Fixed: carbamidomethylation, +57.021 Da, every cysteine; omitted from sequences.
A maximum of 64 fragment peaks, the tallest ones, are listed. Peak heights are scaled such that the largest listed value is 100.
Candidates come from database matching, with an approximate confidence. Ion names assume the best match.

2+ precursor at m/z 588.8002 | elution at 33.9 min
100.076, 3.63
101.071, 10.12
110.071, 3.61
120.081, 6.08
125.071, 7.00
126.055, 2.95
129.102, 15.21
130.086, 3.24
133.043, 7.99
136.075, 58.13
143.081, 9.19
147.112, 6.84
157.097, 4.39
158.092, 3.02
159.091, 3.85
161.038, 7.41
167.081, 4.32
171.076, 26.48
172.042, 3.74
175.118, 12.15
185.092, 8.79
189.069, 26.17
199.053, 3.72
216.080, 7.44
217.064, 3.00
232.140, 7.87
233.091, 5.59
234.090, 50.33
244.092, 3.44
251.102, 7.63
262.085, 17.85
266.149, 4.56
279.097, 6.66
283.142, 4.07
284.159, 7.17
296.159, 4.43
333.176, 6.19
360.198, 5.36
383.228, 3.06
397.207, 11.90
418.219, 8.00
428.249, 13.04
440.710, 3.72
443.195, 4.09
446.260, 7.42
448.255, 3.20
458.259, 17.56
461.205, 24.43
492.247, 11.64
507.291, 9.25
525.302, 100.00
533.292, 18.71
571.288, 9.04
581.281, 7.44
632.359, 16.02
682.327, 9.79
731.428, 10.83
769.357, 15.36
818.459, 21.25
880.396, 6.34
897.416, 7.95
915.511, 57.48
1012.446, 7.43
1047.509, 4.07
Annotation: y1 147.11, y3 333.18, y4 446.26, y5 533.29, y6 632.36, y7 731.43, y8 818.46, y9 915.51, y9^2+ 458.26, b2 262.09, y1-H2O 129.10, y1-NH3 130.09, y4-H2O 428.25, a1 133.04, a2 234.09, internal PSV-H2O 266.15, internal PSV 284.16, internal PSVV 383.23
Hits:
  CTPSVVSLGEK | very high, 99%
Calculated mass: 1175.5856 Da
Mass error: +0.2 ppm

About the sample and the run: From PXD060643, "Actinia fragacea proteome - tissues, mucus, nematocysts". Sampled organism(s): Actinia fragacea. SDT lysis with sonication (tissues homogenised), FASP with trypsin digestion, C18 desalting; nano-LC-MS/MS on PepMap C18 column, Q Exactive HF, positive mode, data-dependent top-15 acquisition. Sample conditions: material: nematocysts; extract: SDT buffer protein extract, trypsin digest. The peptides come from proteins digested with trypsin. The instrument was Q Exactive HF.